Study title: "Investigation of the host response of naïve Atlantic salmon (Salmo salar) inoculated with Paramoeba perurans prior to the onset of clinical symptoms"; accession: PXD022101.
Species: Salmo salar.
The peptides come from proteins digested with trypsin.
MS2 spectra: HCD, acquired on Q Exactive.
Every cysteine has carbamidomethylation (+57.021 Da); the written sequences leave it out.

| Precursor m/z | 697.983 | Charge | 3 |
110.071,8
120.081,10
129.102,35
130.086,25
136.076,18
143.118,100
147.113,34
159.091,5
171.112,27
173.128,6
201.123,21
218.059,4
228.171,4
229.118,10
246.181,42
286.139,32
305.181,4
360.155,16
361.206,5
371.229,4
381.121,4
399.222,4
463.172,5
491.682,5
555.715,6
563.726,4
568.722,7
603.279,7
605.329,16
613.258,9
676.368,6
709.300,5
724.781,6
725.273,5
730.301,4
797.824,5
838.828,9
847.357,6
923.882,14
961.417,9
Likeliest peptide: GIDIVCNDGATVYAPFDVK with a calcium ion in place of two protons (+37.947 Da) (unlocalised)
Assignment confidence: weak, 45%
Alternative assignments: GLDIVCNDGATVYAPFDVK with a calcium ion in place of two protons (+37.947 Da) (unlocalised) (weak, 45%)
Leucine and isoleucine cannot be told apart here.
Precursor neutral mass: 2090.927 Da
What each peak is (best match):
120.081 immonium F
129.102 y1-H2O
130.086 y1-NH3
136.076 immonium Y
143.118 a2
147.113 y1
171.112 b2
173.128 internal TV-CO
201.123 internal TV
228.171 y2-H2O
229.118 internal ID
246.181 y2
286.139 b3
360.155 internal PFD
361.206 y3
371.229 a4
399.222 b4
605.329 y5
676.368 y6
709.300 y13-NH3++
797.824 y14++
847.357 y15++
961.417 y17++